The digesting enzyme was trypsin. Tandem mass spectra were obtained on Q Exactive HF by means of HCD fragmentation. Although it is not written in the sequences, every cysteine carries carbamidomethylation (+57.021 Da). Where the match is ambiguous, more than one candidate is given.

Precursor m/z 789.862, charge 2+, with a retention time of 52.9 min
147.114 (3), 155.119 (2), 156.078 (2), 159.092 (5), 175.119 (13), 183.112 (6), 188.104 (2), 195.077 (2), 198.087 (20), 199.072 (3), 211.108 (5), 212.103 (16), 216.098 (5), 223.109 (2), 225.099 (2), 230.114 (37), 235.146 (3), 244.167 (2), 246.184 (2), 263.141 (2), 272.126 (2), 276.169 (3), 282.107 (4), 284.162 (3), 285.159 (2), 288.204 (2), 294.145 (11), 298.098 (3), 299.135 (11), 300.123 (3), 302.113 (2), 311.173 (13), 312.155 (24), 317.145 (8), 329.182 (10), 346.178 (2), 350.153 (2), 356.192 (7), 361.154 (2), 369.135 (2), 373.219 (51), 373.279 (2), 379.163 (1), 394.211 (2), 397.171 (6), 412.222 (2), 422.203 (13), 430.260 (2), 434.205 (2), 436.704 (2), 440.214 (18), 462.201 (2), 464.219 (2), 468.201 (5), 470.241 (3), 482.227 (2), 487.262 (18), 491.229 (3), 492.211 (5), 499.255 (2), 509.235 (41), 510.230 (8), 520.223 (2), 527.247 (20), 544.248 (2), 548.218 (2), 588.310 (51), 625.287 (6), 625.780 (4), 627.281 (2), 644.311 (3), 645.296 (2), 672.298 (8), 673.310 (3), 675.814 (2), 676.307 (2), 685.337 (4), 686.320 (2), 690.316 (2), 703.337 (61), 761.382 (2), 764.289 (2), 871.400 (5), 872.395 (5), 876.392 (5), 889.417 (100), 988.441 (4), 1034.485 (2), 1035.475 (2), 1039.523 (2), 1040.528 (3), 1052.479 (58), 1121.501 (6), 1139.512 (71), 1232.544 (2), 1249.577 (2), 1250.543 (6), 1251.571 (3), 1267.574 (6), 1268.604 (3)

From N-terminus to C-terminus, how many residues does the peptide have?
Number of residues: 13.

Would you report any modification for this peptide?
Affirmative: cyclisation to pyroglutamate on the N-terminus.

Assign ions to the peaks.
y1 +R: 175.119
y2 +T: 276.169
y3 +P: 373.219
y4 +N: 487.262
y5 +T: 588.310
y6 +D: 703.337
y7 +W: 889.417
y8 +Y: 1052.479
y9 +S: 1139.512
y10 +Q: 1267.574
b2 +[Gln->pyro-Glu]-QV: 211.108
b3 +T: 312.155
b4 +Q: 440.214
b5 +S: 527.247
b6 +Y: 690.316
b7 +W: 876.392
y3-NH3: 356.192
y4-NH3: 470.241
y7-H2O: 871.400
y7-NH3: 872.395
y9-H2O: 1121.501
y10-NH3: 1250.543
y10-H2O^2+: 625.287
y10-NH3^2+: 625.780
y11-H2O^2+: 675.814
b3-H2O: 294.145
b4-H2O: 422.203
b5-H2O: 509.235
b6-H2O: 672.298
a2: 183.112
a3: 284.162
a4: 412.222
a5: 499.255
int. QS-CO: 188.104
int. QS-H2O: 198.087
int. NP: 212.103
int. QS: 216.098
int. TQ: 230.114
int. TQS-H2O: 299.135
int. WD: 302.113
int. VTQ-H2O: 311.173
int. TQS: 317.145
int. VTQ: 329.182
int. YW: 350.153
int. QSY-H2O: 361.154
int. QSY: 379.163
W immonium: 159.092

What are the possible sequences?
1. [Gln->pyro-Glu]-QVTQSYWDTNPTR: 99%

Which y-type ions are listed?
y1, y2, y3, y4, y5, y6, y7, y8, y9 and y10.

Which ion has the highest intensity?
Peak at m/z 889.417, assigned y7: the last 7 residues (WDTNPTR), charge 1+.